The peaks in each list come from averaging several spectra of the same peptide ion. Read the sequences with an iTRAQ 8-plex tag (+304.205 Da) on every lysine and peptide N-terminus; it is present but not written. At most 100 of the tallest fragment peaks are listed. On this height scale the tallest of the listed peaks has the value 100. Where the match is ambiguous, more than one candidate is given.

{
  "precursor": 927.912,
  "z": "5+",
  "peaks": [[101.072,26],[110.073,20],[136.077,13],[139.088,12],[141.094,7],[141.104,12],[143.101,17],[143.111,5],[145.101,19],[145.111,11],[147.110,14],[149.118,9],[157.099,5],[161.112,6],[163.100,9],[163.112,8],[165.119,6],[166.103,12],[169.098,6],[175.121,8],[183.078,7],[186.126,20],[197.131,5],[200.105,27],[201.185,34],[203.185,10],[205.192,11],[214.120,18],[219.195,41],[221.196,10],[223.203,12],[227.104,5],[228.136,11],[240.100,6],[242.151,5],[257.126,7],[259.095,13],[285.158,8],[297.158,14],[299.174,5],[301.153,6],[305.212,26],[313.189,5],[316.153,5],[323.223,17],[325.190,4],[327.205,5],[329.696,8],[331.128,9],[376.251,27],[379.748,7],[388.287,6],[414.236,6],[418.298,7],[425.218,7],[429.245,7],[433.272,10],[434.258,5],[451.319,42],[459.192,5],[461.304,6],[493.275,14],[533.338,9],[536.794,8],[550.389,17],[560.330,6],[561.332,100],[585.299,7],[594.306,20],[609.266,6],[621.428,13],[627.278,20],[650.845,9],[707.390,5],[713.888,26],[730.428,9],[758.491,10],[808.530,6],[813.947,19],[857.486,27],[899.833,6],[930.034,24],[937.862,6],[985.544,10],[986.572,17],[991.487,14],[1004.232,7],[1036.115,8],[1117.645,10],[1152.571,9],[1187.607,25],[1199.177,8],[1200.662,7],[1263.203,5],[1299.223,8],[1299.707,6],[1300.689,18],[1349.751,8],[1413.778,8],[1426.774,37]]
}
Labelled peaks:
| m/z | ion |
|---|---|
| 451.319 | y1 +K |
| 550.389 | y2 +V |
| 621.428 | y3 +A |
| 758.491 | y4 +H |
| 379.748 | y4²⁺ |
| 1200.662 | y9 |
| 1426.774 | y11 +PE |
| 713.888 | y11²⁺ |
| 930.034 | y12²⁺ +K |
| 986.572 | y13²⁺ +L |
| 1036.115 | y14²⁺ +V |
| 1117.645 | y15²⁺ +Y |
| 1199.177 | y16²⁺ +Y |
| 1263.203 | y17²⁺ +Q |
| 899.833 | y19³⁺ +TA |
| 376.251 | b1 +A |
| 433.272 | b2 +G |
| 561.332 | b3 +Q |
| 857.486 | b6 +PAQ |
| 985.544 | b7 +Q |
| 1187.607 | b9 +SD |
| 1300.689 | b10 +L |
| 1413.778 | b11 +I |
| 533.338 | a3 |
| 285.158 | int NVA |
| 297.158 | int QPA |
| 299.174 | int VAQ |
| 301.153 | int TAQ |
| 313.189 | int AQL |
| 316.153 | int SDL |
| 327.205 | int INV |
| 331.128 | int QSD |
| 414.236 | int AQLT |
| 425.218 | int QPAQ |
| 459.192 | int QQSD |
| 627.278 | int PAQQSD |
| 808.530 | int YVLK |
| 101.072 | Q immonium |
| 110.073 | H immonium |
| 136.077 | Y immonium |
| 305.212 | cleaved tag |
Top candidate: AGQPAQQSDLINVAQLTAQYYVLKPEAGNAEHAVK [near certain]
Modifications: only the fixed ones; Calculated mass: 4634.5225 Da; From protein: Phosphoglucomutase (pgm, P36938); Stretches of unproven order: P4-Q6, S8-D9, N12-L16, T17-A18, P25-E26, A27-E31

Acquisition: Species sampled: Escherichia coli. The fragmentation method was HCD.